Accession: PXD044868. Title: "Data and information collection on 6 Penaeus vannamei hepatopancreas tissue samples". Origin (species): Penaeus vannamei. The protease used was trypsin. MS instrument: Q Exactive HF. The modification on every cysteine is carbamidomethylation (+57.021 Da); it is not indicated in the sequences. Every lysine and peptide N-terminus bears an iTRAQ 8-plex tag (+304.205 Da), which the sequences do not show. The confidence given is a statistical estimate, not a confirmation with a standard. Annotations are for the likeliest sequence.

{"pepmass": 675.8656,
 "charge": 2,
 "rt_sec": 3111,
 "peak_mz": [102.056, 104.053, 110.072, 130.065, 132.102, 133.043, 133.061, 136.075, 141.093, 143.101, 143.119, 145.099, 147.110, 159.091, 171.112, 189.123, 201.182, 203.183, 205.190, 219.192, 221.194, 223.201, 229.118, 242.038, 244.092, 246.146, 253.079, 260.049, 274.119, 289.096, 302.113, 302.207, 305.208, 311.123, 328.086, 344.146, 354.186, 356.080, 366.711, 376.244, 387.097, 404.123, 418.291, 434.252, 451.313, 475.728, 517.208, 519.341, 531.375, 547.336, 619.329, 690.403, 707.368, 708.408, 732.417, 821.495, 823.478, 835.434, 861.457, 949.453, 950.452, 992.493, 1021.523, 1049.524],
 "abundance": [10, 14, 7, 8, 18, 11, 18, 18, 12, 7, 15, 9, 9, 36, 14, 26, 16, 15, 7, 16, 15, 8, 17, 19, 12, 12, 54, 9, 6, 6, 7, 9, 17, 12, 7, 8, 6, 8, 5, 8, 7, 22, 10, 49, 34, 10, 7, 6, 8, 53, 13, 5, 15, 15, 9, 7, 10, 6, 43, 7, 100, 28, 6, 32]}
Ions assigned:
y1	132.102
y2	189.123
y3	302.207
b1	434.252
b2	547.336
b3	707.368
b4	835.434
b5	950.452
b6	1049.524
y2-H2O	171.112
a2	519.341
a6	1021.523
internal CQD	404.123
internal ICQD	517.208
imm. E	102.056
imm. C(cam)	133.043
Candidate sequences:
#1 EICQDVLGL (prob. 0.99)
PTMs: only the fixed ones
Theoretical neutral mass: 1349.7168 Da
Precursor mass error: -0.1 ppm
Explained intensity: 37%
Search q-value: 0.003
Order taken from the database: none